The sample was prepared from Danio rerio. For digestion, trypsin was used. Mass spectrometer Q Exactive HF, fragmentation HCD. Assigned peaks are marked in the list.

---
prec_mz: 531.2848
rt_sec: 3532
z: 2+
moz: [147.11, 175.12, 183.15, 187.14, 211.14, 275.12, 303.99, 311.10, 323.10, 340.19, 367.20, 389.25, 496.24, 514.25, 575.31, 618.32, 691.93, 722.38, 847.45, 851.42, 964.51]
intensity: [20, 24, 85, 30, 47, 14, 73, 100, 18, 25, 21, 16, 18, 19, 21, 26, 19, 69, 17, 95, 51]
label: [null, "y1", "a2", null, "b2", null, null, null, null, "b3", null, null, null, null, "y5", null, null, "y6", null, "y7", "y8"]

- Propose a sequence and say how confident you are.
  PLEFTVAER
ID confidence: 99%

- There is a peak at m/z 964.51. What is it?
  Ion y8 is the peak at m/z 964.51: the last 8 residues (LEFTVAER), charge 1+.

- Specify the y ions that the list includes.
  y1, y5, y6, y7 and y8.

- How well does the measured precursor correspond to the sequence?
  The calculated m/z equals 531.2849; accordingly, the error equals -0.2 ppm.